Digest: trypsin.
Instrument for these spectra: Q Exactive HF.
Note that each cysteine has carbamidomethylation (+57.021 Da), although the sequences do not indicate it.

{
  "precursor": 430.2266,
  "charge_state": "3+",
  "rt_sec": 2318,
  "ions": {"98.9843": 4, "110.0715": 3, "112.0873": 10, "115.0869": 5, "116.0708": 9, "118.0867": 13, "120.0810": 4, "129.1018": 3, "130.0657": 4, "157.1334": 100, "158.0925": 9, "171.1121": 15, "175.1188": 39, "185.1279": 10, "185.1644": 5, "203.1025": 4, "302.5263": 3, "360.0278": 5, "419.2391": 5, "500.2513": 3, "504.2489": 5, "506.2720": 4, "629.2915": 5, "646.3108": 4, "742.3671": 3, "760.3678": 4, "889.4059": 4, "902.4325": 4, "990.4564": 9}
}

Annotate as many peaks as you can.
  112.09 imm R-NH3
  120.08 imm F
  157.13 a2
  158.09 y1-NH3
  175.12 y1
  185.13 b2
  419.24 y3
  504.25 y8++
  506.27 y4
  760.37 y6-NH3
  990.46 y8-NH3

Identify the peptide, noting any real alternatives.
AIPTEDRSPFR - 99%

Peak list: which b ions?
b2.

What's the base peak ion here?
Identity of m/z 157.1334: a2 - the first 2 residues (AI), charge 1+, minus CO.

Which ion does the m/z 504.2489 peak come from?
The peak at m/z 504.2489 is assigned to y8++, which represents the last 8 residues (TEDRSPFR), charge 2+.

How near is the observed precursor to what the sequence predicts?
A theoretical m/z of 430.2263 puts the error at +0.6 ppm.